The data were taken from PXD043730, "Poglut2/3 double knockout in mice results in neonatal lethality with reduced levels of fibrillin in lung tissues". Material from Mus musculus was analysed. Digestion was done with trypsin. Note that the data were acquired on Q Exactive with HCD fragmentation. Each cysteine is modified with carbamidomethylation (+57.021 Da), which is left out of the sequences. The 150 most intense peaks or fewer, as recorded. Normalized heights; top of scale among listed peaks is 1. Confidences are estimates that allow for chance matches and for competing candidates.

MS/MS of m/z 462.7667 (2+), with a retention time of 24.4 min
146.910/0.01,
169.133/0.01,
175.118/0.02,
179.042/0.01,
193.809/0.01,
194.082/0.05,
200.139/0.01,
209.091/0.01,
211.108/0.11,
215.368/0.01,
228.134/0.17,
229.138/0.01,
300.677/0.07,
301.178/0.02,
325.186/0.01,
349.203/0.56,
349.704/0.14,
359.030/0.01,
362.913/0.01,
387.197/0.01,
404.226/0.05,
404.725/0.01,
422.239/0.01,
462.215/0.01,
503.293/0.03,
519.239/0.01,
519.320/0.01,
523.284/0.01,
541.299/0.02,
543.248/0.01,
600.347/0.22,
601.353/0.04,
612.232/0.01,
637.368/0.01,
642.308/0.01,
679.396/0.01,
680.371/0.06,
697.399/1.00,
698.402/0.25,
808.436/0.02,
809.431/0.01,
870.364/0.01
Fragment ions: y1 175.118, y3 404.226, y4 503.293, y5 600.347, y5++ 300.677, y6 697.399, y6++ 349.203, b2 228.134, b3 325.186, b4 422.239, y3-NH3 387.197, y6-NH3 680.371, y7-NH3 808.436, b2-NH3 211.108, a2 200.139, internal-PPVQT 523.284, b2 iso1 229.138, y5++ iso1 301.178, y6++ iso1 349.704, y5 iso1 601.353, y6 iso1 698.402
Proposed sequence: VQPPVQTR (prob. 0.99)
Modifications: none
Formula: C40H69N13O12
Monoisotopic mass: 923.5189 Da
Precursor mass error: -0.0 ppm
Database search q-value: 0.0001
Taxon: Mus musculus
Order not fixed by the main ion series: V1-Q2, Q6-T7